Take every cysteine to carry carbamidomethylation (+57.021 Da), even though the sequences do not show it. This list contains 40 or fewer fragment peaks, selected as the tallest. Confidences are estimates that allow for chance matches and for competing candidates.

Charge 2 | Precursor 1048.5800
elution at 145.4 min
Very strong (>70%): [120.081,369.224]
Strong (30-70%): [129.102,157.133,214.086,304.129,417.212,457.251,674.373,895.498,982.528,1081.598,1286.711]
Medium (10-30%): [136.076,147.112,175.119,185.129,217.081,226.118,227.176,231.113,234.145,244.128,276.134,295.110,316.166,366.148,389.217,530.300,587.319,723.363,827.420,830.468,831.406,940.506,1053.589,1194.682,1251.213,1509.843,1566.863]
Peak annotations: 175.119 (y1), 457.251 (y4), 895.498 (y8), 982.528 (y9), 1081.598 (y10), 1194.682 (y11), 1509.843 (y14), 1566.863 (y15), 304.129 (b2), 417.212 (b3), 530.300 (b4), 587.319 (b5), 276.134 (a2), 389.217 (a3), 226.118 (int(GPA)), 227.176 (int(LL)), 316.166 (int(PAF)), 120.081 (imm F)
First choice: [Formyl]-QFLLGPAFLVSPVLEPNAR (confidence 90%)
Theoretical neutral mass: 2095.1466 Da; Precursor error: -0.6 ppm; Cleavages seen: 10 of 18; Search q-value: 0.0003; From protein: Sucrase-isomaltase, intestinal (Mgam, A0A571BF69); Protein's organism: Mus musculus; Observed mass: 2095.145 Da

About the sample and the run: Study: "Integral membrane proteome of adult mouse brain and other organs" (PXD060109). Organism(s): Mus musculus. Sample conditions: genotype: wild type; material: intestine; extract: integral membrane fraction (carbonate-extracted); time: adult. Peptides were produced with trypsin as the protease.